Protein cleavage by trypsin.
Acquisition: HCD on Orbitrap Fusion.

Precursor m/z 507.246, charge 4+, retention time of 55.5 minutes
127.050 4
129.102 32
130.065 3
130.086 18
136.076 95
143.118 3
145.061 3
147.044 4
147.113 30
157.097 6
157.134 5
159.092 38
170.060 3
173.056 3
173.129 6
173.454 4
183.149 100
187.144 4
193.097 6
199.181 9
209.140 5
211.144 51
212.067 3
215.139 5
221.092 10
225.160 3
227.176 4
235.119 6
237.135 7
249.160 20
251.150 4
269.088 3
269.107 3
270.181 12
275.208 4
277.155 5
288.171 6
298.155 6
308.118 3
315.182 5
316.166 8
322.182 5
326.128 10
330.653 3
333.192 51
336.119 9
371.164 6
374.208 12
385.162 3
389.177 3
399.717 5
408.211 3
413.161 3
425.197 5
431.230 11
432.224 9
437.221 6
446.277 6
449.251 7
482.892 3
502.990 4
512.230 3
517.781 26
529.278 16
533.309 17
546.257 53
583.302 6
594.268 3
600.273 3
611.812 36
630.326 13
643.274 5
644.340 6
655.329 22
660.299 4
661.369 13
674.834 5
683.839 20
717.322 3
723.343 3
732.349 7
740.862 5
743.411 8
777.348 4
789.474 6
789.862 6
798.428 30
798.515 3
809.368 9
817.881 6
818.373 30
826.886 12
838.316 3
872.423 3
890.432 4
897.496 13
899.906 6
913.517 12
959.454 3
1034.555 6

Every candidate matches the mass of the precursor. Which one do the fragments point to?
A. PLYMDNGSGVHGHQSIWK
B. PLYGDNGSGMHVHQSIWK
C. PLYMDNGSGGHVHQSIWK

The peptide is PLYGDNGSGMHVHQSIWK (B). Count of matched b and y ions: 10 for A, 25 for B and 14 for C.

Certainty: confident
Peak annotations: [(127.050, "internal GS-H2O"), (129.102, "y1-H2O"), (130.086, "y1-NH3"), (136.076, "immonium Y"), (145.061, "internal GS"), (147.113, "y1"), (159.092, "immonium W"), (173.056, "internal GD"), (183.149, "a2"), (193.097, "internal YG-CO"), (209.140, "internal HV-CO"), (211.144, "b2"), (221.092, "internal YG"), (237.135, "internal HV"), (249.160, "internal LY-CO"), (269.107, "internal MH"), (277.155, "internal LY"), (315.182, "y2-H2O"), (316.166, "y2-NH3"), (322.182, "y5-H2O^2+"), (326.128, "internal GMH"), (333.192, "y2"), (336.119, "internal YGD"), (374.208, "b3"), (399.717, "y6^2+"), (408.211, "y10^3+"), (413.161, "internal SGMH"), (425.197, "internal GMHV"), (431.230, "b4"), (437.221, "y11^3+"), (446.277, "y3"), (449.251, "y7^2+"), (502.990, "precursor-NH3^4+"), (517.781, "y8^2+"), (533.309, "y4"), (546.257, "b5"), (583.302, "y9^2+"), (611.812, "y10^2+"), (643.274, "b6-NH3"), (644.340, "y5-NH3"), (655.329, "y11^2+"), (660.299, "b6"), (661.369, "y5"), (674.834, "y12-H2O^2+"), (683.839, "y12^2+"), (717.322, "b7"), (732.349, "y13-NH3^2+"), (740.862, "y13^2+"), (789.862, "y14-NH3^2+"), (798.428, "y6"), (817.881, "y15-H2O^2+"), (818.373, "y15-NH3^2+"), (826.886, "y15^2+"), (897.496, "y7"), (899.906, "y16-NH3^2+"), (1034.555, "y8")]